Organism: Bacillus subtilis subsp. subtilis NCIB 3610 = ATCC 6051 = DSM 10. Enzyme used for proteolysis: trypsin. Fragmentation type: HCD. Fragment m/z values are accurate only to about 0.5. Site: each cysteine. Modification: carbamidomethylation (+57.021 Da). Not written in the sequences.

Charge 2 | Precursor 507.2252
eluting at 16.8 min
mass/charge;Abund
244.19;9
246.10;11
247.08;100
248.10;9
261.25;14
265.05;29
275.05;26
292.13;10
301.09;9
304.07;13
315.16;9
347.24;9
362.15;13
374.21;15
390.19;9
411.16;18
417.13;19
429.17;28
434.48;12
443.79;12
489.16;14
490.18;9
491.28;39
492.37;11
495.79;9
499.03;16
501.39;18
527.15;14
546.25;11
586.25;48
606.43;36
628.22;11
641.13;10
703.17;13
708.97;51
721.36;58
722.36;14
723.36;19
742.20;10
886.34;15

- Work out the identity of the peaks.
  y2 +VK at 246.10, y3 +T at 347.24, y4 +S at 434.48, y5 +G at 491.28, y6 +D at 606.43, y7 +D at 721.36, b2-18 at 275.05, b3-18 at 390.19, a2 at 265.05, y5 M+1 at 492.37, y7 M+1 at 722.36

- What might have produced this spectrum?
  EYDDGSTVK, 99%

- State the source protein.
  Carboxy-terminal processing protease CtpA (ctpA, O34666), residues 330 to 338.